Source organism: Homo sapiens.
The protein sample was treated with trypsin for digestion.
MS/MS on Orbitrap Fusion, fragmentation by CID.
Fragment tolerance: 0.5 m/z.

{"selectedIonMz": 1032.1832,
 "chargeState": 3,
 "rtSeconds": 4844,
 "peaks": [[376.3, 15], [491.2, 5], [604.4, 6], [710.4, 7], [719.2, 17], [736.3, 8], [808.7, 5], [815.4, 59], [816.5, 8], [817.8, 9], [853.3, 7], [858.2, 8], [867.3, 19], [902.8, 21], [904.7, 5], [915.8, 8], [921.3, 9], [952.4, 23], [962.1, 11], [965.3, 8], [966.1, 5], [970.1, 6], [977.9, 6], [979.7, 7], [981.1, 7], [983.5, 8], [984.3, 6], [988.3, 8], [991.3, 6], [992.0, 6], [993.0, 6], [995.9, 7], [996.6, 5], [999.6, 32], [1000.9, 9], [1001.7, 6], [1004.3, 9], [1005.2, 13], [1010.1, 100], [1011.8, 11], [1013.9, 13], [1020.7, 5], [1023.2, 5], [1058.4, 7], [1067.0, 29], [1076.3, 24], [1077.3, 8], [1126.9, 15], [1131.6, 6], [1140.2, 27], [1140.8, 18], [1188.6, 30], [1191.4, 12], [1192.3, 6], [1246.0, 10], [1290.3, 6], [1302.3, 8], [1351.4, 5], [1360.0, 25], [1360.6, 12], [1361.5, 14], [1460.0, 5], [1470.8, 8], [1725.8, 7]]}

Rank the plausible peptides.
(+229.16)-SSAEDRSPENTGSSVAVDNFPQVDK(+229.16)
How sure: 0.99

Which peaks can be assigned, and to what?
y1 376.3
y2 491.2
b5 719.2
y5 815.4
y5 iso1 816.5
b14²⁺ or y13²⁺ 817.8
b6-NH3 or b15-H2O²⁺ 858.2
b15²⁺ 867.3
b16²⁺ 902.8
b17²⁺ 952.4
b7 or y6 962.1
b18-H2O²⁺ 1000.9
b18²⁺ 1010.1
b19²⁺ or y18²⁺ 1067.0
y7 1076.3
y7 iso1 1077.3
b20-H2O²⁺ 1131.6
b20²⁺ 1140.2
y20²⁺ 1188.6
y8 1191.4
y8 iso1 1192.3
y21²⁺ 1246.0
b24²⁺ 1360.0
y10 1361.5

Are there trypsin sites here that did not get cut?
1 found, after R6.

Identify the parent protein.
Coiled-coil domain-containing protein 186 (CCDC186, Q7Z3E2), residues 734 to 758.

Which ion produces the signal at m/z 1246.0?
The ion observed at m/z 1246.0 is y21²⁺. It represents the last 21 residues (DRSPENTGSSVAVDNFPQVDK), charge 2+.

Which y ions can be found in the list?
y1, y2, y5, y7, y8, y10, y20 and y21.